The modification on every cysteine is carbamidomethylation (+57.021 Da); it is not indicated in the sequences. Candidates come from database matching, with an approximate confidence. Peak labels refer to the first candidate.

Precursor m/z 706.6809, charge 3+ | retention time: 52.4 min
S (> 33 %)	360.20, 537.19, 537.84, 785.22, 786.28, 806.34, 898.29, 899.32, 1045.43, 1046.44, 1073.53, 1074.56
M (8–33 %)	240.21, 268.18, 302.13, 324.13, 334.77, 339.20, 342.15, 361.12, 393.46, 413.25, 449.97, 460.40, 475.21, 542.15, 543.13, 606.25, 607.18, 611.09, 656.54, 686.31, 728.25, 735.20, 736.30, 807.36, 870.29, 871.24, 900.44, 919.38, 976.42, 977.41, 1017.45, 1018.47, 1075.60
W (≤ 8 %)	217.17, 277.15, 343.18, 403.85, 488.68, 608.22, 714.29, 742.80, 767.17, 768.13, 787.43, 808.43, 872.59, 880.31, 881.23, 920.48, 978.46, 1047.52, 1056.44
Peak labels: 324.13 -> b3-H2O | 342.15 -> b3 or y3-H2O | 360.20 -> y3 | 361.12 -> y3 M+1 | 393.46 -> b7++ | 403.85 -> y7++ | 413.25 -> b4 | 449.97 -> b8++ | 460.40 -> y8++ | 475.21 -> y4 | 488.68 -> y9++ | 537.19 -> y10++ | 542.15 -> b5 | 543.13 -> b5 M+1 | 606.25 -> y5 | 607.18 -> y5 M+1 | 611.09 -> y11++ | 728.25 -> b6 | 735.20 -> y6 | 736.30 -> y6 M+1 | 785.22 -> b7 | 786.28 -> b7 M+1 | 806.34 -> y7 | 807.36 -> y7 M+1 | 898.29 -> b8 | 919.38 -> y8 | 920.48 -> y8 M+1 | 976.42 -> y9 | 977.41 -> y9 M+1 | 1045.43 -> b9 | 1056.44 -> y10-NH3 | 1073.53 -> y10 | 1074.56 -> y10 M+1
ID: HGFAEWGLFPGIAEMDGKR (99%)
Chemical formula: C97H140N26O26S
Precursor error: +2.6 ppm
From protein: Putative phosphinothricin acetyltransferase YwnH (ywnH, P71043)
Taxon: Bacillus subtilis
Measured neutral mass: 2117.021 Da

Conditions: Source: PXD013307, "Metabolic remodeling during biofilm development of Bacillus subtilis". The sample was sourced from Bacillus subtilis subsp. subtilis NCIB 3610 = ATCC 6051 = DSM 10. Conditions of this sample: strain: NCIB 3610; material: pellicle biofilm cells; time: 32 h. The enzyme used for digestion was trypsin. Precursor fragmentation: HCD. Expect fragment mass errors of up to 0.5 m/z.